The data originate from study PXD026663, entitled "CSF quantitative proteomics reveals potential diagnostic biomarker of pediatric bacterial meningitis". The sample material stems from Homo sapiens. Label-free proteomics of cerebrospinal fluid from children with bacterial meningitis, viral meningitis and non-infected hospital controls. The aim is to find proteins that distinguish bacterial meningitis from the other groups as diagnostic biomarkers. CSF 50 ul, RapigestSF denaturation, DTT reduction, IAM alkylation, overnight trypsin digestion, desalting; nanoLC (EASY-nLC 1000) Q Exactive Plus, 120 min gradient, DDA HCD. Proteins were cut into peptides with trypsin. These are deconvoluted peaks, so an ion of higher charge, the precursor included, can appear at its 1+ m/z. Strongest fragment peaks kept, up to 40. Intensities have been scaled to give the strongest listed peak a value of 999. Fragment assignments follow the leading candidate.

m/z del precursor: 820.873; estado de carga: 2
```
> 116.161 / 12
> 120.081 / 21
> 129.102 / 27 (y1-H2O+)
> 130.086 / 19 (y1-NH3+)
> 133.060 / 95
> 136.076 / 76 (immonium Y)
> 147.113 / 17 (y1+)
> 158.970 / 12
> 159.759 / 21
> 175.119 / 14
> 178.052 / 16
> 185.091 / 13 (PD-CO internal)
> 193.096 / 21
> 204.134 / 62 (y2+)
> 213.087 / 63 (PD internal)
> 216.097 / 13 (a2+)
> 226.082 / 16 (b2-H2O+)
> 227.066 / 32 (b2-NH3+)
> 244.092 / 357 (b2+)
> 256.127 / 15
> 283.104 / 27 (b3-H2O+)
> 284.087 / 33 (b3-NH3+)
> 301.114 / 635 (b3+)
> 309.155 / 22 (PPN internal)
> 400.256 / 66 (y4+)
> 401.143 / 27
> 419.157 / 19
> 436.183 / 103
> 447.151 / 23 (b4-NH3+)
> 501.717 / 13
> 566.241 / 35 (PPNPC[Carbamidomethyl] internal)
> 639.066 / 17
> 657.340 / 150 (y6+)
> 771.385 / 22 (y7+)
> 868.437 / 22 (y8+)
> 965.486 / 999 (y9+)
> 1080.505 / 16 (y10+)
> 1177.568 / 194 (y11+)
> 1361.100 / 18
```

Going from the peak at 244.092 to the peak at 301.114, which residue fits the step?
Here the gap is 57.022, a match for glycine (G) with its residue mass of 57.021.

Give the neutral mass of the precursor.
The neutral mass is 1639.731 Da, from (m/z − 1.00728) × 2.

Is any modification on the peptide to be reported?
Yes, this peptide has carbamidomethylation on C11.

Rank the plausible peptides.
1) DQGYPDPPNPC[Carbamidomethyl]PVGK (99%)